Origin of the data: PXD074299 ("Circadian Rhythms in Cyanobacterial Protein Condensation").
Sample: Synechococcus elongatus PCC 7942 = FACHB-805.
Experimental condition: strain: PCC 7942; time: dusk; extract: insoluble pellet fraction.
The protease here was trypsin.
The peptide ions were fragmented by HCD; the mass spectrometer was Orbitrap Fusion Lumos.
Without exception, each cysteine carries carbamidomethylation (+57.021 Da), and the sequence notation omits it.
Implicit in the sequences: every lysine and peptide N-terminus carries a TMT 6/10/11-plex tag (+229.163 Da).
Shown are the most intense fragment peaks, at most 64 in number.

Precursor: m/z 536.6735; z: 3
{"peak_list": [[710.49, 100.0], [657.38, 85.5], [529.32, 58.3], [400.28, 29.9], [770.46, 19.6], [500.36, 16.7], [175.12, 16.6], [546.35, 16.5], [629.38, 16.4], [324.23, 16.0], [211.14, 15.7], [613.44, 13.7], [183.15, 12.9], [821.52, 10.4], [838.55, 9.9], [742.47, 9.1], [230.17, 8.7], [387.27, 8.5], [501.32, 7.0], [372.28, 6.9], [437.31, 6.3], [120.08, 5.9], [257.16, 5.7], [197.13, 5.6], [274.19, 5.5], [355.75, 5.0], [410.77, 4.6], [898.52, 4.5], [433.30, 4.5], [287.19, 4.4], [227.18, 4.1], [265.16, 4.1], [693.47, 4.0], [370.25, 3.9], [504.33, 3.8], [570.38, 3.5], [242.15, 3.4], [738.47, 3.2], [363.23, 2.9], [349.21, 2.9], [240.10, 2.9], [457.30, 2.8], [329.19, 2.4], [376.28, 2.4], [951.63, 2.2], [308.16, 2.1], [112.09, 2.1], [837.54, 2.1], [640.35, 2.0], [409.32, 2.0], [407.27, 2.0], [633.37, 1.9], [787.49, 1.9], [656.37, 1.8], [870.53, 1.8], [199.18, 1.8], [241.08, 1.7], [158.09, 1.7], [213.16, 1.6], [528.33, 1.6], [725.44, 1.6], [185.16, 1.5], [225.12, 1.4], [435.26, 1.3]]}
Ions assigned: 175.12 -> y1, 274.19 -> y2, 387.27 -> y3, 500.36 -> y4, 613.44 -> y5, 710.49 -> y6, 355.75 -> y6^2+, 838.55 -> y7, 951.63 -> y8, 287.19 -> b1, 400.28 -> b2, 529.32 -> b3, 657.38 -> b4, 770.46 -> b5, 898.52 -> b6, 158.09 -> y1-NH3, 257.16 -> y2-NH3, 370.25 -> y3-NH3, 693.47 -> y6-NH3, 821.52 -> y7-NH3, 640.35 -> b4-NH3, 372.28 -> a2, 501.32 -> a3, 629.38 -> a4, 742.47 -> a5, 870.53 -> a6, 183.15 -> internal PL-CO, 185.16 -> internal LV-CO, 199.18 -> internal LL-CO, 211.14 -> internal PL, 213.16 -> internal LV, 227.18 -> internal LL, 242.15 -> internal QL, 324.23 -> internal PLL, 437.31 -> internal PLLL, 112.09 -> immonium R-NH3, 230.17 -> cleaved tag
Top hit: GLEQLQPLLLVR
Match probability: 0.99
Modified residues: only the fixed ones
Mass error: +0.8 ppm
Matched intensity: 85%
Cleavages seen: 11 of 11
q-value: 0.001
Observed mass: 1606.999 Da
Order not shown by the fragments: none
Another precursor seems to contribute: LNIPAVFVSGGPMEAGK (4+, m/z 537.06): 376.28 -> y1, 433.30 -> y2, 457.30 -> b2, 504.33 -> y3, 570.38 -> b3, 633.37 -> y4, 738.47 -> b5, 837.54 -> b6